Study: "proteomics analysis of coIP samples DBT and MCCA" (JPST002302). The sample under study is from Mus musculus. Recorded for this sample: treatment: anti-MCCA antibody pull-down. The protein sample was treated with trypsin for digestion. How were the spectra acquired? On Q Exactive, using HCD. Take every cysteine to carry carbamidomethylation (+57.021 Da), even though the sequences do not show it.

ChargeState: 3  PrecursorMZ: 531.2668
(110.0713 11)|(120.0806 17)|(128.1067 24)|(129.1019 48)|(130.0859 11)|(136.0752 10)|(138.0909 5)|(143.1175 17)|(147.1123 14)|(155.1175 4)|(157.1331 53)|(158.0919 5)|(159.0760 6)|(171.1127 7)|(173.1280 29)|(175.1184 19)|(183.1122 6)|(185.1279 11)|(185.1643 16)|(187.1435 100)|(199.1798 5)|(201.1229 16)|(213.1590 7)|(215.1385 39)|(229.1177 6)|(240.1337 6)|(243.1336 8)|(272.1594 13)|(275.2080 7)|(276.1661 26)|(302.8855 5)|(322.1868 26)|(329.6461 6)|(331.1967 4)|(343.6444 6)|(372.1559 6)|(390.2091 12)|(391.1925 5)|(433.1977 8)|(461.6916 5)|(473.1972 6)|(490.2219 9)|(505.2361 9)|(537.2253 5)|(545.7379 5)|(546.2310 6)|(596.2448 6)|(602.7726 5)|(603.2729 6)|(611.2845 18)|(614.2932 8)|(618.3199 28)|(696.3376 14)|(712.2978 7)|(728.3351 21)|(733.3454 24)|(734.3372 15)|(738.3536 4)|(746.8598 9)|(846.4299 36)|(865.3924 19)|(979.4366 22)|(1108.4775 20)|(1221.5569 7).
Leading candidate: VTGLLENHNYEFR
Confidence: 0.99
Also possible: nothing close
Mods: none
Matched intensity: 36%
Backbone bonds with an ion: 10 of 12
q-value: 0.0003
Species: Mus musculus
Precursor neutral mass: 1590.779 Da
Stretches of unproven order: G3-L4, Y10-E11
Annotated peaks:
y1: 175.1184
y2: 322.1868
y4: 614.2932
y5: 728.3351
y6: 865.3924
y6(2+): 433.1977
y7: 979.4366
y7(2+): 490.2219
y8: 1108.4775
y9: 1221.5569
y9(2+): 611.2845
y11(2+): 696.3376
y12(2+): 746.8598
b2: 201.1229
y1-NH3: 158.0919
y8-H2O(2+): 545.7379
y8-NH3(2+): 546.2310
y9-NH3(2+): 602.7726
y12-NH3(2+): 738.3536
b2-H2O: 183.1122
b3-H2O: 240.1337
a2: 173.1280
TGL internal: 272.1594
imm(H): 110.0713
imm(F): 120.0806
imm(Y): 136.0752
y9-NH3(2+) iso1: 603.2729